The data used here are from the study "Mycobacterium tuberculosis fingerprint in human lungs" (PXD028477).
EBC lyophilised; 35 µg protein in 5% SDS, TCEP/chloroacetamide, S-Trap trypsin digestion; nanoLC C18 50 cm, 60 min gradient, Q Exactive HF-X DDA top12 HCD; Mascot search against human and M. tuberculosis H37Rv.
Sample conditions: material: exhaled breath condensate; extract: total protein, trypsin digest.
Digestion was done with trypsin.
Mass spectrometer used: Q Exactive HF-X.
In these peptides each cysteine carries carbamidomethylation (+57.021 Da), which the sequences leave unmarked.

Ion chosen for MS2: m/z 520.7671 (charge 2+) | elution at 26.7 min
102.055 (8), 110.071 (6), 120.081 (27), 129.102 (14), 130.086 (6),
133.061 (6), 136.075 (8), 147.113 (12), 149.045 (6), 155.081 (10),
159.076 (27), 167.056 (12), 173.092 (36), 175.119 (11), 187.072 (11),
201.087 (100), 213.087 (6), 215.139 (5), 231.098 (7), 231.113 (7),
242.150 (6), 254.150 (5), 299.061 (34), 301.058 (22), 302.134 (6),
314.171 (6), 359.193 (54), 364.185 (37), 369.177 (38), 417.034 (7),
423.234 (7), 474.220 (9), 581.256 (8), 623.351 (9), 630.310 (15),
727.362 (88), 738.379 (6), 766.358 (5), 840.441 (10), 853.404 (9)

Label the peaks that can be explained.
{"imm E": 102.055, "y1-H2O": 129.102, "y1-NH3": 130.086, "y1": 147.113, "int PG": 155.081, "a2": 173.092, "b2": 201.087, "int DP": 213.087, "int PGV": 254.150, "b3": 314.171, "y3": 359.193, "y7(2+)": 364.185, "int PGVD": 369.177, "y4": 474.220, "int PGVDPD": 581.256, "y6": 630.310, "y7": 727.362, "y8": 840.441}

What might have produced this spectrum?
AELPGVDPDK
Conf.: 99%

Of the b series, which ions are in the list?
b2 and b3.

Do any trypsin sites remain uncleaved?
There are none.